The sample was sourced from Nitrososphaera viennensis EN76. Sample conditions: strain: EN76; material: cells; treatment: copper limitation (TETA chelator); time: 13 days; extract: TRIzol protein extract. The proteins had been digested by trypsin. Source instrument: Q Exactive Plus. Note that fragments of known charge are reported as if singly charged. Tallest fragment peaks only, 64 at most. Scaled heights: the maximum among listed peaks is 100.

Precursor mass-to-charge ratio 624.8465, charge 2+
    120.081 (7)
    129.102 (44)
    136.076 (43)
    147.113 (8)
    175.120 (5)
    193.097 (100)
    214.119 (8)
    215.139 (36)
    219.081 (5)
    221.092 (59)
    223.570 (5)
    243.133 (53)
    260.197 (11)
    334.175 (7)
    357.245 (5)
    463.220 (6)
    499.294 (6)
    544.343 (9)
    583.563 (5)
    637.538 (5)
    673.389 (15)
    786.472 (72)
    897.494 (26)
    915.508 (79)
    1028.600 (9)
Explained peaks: y1 +K = 147.113, y2 +I = 260.197, y5 +NGI = 544.343, y6 +E = 673.389, y7 +I = 786.472, y8 +E = 915.508, y9 +I = 1028.600, b2 +GY = 221.092, b3 +I = 334.175, b4 +E = 463.220, y1-H2O = 129.102, y8-H2O = 897.494, a2 = 193.097, internal IE-CO = 215.139, internal IE = 243.133, immonium Y = 136.076
Best hit: GYIEIENGIIK, 99%
Modified residues: none
Formula: C57H93N13O18
Calculated mass: 1247.6762 Da
Precursor mass error: +1.8 ppm
Intensity explained: 92%
Protein match: Putative amidohydrolase (NVIE_021900, A0A060HSM3)
Organism: Nitrososphaera viennensis
Measured neutral mass: 1247.678 Da
Residues whose order the peaks leave open: G1-Y2, N7-I9